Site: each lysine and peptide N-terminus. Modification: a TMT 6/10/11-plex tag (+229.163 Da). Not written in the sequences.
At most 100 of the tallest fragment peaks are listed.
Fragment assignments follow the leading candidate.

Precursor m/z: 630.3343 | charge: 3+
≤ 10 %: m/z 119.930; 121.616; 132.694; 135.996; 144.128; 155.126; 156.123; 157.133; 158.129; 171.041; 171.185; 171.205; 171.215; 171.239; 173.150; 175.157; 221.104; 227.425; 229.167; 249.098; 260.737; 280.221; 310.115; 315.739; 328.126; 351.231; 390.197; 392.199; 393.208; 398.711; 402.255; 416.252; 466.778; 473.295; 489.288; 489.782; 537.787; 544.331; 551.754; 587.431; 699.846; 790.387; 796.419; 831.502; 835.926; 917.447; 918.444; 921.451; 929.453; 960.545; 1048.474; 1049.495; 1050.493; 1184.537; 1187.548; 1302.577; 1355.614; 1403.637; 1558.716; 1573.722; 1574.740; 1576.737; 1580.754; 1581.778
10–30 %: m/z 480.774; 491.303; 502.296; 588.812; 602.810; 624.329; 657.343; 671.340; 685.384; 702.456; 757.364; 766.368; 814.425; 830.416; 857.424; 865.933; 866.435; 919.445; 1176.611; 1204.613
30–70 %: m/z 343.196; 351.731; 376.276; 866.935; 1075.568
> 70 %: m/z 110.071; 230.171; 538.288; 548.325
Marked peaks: 376.276 -> y1; 491.303 -> y2; 548.325 -> y3; 685.384 -> y4; 343.196 -> y4 2+; 814.425 -> y5; 929.453 -> y6; 1187.548 -> y8; 1302.577 -> y9; 587.431 -> b1; 702.456 -> b2; 351.731 -> b2 2+; 831.502 -> b3; 416.252 -> b3 2+; 960.545 -> b4; 480.774 -> b4 2+; 1075.568 -> b5; 538.288 -> b5 2+; 1204.613 -> b6; 602.810 -> b6 2+; 671.340 -> b7 2+; 699.846 -> b8 2+; 757.364 -> b9 2+; 473.295 -> y2-H2O; 796.419 -> y5-H2O; 398.711 -> y5-H2O 2+; 1176.611 -> a6; 624.329 -> p-H2O 3+; 310.115 -> int. HGD; 110.071 -> imm. H; 230.171 -> intact tag
Best match: KDEEDEHGDK
Confidence: 0.99
Elemental formula: C71[13C]12H132N17[15N]3O29
Bonds covered: 9 of 9
Protein: Probable ATP-dependent RNA helicase DDX23 (DDX23, Q9BUQ8)
Protein positions: 126-135
Taxon: Homo sapiens

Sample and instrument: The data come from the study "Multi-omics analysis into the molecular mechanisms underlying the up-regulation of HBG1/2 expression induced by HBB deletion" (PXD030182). Sample from Homo sapiens. Experimental condition: strain: HUDEP2; material: cells; mixed conditions: wild type and HBB knockout. The proteins had been digested by trypsin. Fragmentation was carried out by HCD, with LTQ Orbitrap as the instrument.